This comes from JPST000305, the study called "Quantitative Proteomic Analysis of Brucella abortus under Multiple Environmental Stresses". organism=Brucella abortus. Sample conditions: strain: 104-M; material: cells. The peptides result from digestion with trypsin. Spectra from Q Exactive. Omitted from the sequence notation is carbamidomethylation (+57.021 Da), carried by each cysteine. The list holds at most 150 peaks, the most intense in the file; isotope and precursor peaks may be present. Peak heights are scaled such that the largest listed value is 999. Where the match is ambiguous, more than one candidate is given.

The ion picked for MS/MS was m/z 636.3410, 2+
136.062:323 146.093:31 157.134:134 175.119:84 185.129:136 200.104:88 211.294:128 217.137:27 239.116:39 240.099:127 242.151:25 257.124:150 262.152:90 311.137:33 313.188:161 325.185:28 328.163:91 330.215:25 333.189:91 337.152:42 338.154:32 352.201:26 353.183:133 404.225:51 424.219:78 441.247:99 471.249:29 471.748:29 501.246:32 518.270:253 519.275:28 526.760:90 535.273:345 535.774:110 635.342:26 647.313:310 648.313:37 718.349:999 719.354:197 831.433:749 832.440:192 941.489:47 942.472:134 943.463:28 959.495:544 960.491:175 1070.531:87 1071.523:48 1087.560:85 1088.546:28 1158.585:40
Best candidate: LAQQLAENAASR
P(correct): 0.99
Could also be: none
Modified residues: none
Chemical formula: C52H90N18O19
Calculated monoisotopic mass: 1270.6630 Da
Intensity explained: 82%
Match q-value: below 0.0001
Labelled peaks: 718.349 y7, 831.433 y8, 959.495 y9, 535.273 y10-H2O²⁺, 647.313 y6, 518.270 y5, 719.354 y7 M+1, 832.440 y8 M+1, 960.491 y9 M+1, 313.188 b3, 257.124 QQ internal, 185.129 b2, 942.472 y9-NH3, 157.134 a2, 535.774 y10-H2O²⁺ M+1, 441.247 b4, 333.189 y3, 328.163 AQQ internal, 262.152 y2, 200.104 AQ internal, 1070.531 y10-NH3, 1087.560 y10, 175.119 y1, 424.219 b4-NH3, 404.225 y4, 941.489 y9-H2O, 1158.585 y11, 648.313 y6 M+1, 501.246 y5-NH3, 471.748 y9-H2O²⁺ M+1, 471.249 y9-H2O²⁺, 519.275 y5 M+1, 242.151 QL internal